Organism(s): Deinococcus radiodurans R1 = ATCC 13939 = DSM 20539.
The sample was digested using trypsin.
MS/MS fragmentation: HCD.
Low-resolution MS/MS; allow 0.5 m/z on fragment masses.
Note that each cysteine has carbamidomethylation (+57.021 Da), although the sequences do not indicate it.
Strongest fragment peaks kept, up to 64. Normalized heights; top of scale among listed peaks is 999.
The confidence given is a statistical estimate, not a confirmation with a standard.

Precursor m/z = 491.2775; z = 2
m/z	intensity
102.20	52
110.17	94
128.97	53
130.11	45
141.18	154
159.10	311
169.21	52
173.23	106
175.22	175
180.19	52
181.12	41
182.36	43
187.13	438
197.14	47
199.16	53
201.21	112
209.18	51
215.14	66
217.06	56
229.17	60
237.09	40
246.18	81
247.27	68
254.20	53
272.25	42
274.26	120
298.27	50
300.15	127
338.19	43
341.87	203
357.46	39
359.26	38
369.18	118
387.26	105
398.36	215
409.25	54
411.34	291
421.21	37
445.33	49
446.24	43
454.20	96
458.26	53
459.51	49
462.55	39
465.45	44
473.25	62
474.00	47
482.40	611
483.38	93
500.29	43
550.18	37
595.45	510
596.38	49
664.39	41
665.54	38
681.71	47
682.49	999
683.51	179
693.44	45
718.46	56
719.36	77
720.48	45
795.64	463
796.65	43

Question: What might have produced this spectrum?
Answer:
1. GELSLAHVR, 99%

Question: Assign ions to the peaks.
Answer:
110.17  immonium H
159.10  a2
169.21  b2-H2O
175.22  y1
187.13  b2
272.25  a3
274.26  y2
298.27  y5++
300.15  b3
341.87  y6++
359.26  a4
369.18  b4-H2O
387.26  b4
398.36  y7++
411.34  y3
500.29  b5
595.45  y5
596.38  y5 iso1
664.39  y6-H2O
682.49  y6
683.51  y6 iso1
795.64  y7
796.65  y7 iso1

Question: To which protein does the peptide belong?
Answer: RNA helicase (DR_0335, Q9RXH8), residues 163 to 171.

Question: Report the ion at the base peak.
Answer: m/z 682.49 is assigned as y6, that is, the last 6 residues (SLAHVR), charge 1+.

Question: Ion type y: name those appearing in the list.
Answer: y1, y2, y3, y5, y6 and y7.